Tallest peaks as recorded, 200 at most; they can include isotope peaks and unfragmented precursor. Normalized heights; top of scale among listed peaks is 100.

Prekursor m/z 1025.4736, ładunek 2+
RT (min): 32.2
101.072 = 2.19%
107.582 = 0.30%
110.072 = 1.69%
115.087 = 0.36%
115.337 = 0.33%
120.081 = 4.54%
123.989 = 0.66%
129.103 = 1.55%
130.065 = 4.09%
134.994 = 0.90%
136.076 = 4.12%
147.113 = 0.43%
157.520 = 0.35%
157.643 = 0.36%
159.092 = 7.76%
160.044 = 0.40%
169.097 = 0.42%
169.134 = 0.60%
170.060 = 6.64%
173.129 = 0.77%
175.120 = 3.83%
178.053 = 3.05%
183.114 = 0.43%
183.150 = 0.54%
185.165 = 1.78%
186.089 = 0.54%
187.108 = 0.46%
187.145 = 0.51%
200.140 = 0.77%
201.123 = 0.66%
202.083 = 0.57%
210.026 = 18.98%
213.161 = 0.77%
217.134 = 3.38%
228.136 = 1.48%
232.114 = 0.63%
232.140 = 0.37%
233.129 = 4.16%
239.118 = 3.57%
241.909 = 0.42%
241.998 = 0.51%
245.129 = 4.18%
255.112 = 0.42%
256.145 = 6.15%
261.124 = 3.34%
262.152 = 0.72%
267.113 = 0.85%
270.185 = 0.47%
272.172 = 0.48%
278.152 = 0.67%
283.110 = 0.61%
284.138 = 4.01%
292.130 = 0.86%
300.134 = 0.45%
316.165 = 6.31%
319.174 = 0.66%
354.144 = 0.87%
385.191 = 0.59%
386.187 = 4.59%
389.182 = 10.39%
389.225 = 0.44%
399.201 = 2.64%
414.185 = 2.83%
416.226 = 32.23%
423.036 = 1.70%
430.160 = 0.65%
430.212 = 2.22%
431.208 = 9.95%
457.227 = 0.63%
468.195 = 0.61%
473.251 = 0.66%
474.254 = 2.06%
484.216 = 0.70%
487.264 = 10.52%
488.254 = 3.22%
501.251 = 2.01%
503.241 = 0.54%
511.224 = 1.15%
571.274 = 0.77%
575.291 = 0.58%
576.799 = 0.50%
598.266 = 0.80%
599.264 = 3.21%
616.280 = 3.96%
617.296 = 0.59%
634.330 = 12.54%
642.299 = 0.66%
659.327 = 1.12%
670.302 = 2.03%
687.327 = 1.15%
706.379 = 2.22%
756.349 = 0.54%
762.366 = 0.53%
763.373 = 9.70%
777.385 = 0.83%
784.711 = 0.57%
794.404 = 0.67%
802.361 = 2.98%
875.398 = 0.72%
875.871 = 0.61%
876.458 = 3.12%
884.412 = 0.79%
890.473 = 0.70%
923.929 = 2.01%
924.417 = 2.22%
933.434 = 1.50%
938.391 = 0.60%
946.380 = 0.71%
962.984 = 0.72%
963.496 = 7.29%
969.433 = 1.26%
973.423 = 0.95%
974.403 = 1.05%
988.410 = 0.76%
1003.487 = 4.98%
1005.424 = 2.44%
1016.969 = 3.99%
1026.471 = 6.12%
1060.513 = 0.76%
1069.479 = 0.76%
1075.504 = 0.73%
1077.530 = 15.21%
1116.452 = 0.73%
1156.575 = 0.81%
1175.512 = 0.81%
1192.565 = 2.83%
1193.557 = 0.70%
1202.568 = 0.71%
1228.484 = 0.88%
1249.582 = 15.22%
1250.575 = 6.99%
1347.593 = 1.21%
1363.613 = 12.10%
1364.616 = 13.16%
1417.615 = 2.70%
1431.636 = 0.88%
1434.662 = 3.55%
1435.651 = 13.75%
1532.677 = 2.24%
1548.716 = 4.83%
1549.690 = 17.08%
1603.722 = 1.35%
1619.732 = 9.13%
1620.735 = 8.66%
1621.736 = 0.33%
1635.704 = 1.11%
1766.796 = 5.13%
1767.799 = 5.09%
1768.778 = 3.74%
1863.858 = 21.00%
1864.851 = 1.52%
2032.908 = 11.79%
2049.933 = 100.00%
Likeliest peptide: WPFANANGDNSLEFAPGSR, probability 0.99
Calculated monoisotopic mass: 2048.9341 Da | Precursor mass error: -0.7 ppm | Explained intensity: 65% | Bonds covered: 18 of 18 | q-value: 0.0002 | Source protein: Uncharacterized protein (ACA1_145900, L8GDY5) | Taxon: Acanthamoeba castellanii | Precursor neutral mass: 2048.933 Da | Order not fixed by the main ion series: none
Peak assignments:
imm. F: 120.081
imm. W: 159.092
internal AP: 169.097
internal SL-CO: 173.129
y1: 175.120
internal SL-H2O: 183.114
internal AN: 186.089
internal SL: 201.123
internal NS: 202.083
y2-NH3: 245.129
a2: 256.145
y2: 262.152
b2: 284.138
internal PFA: 316.165
y3: 319.174
y4-NH3: 399.201
y4: 416.226
internal PFAN: 430.212
b3: 431.208
y9-H2O 2+: 473.251
y5: 487.264
b5-H2O: 598.266
b5-NH3: 599.264
b5: 616.280
y6-NH3: 617.296
y6: 634.330
a6: 659.327
b6-NH3: 670.302
b6: 687.327
y7: 763.373
y17-NH3 2+: 875.398
y8: 876.458
y18-NH3 2+: 923.929
y9: 963.496
b9: 973.423
parent-NH3 2+: 1016.969
y10-NH3: 1060.513
y10: 1077.530
y11-NH3: 1175.512
y11: 1192.565
y12: 1249.582
y12 iso1: 1250.575
y13: 1363.613
y13 iso1: 1364.616
y14-NH3: 1417.615
y14: 1434.662
y15: 1548.716
y16: 1619.732
y16 iso1: 1620.735
y16 iso2: 1621.736
y17: 1766.796
y17 iso1: 1767.799
y18: 1863.858
y18 iso1: 1864.851
parent: 2049.933

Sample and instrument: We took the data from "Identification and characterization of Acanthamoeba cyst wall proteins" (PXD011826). The sample was sourced from Acanthamoeba castellanii str. Neff. Conditions of this sample: strain: Neff; material: purified mature cyst walls. The digest was prepared with trypsin.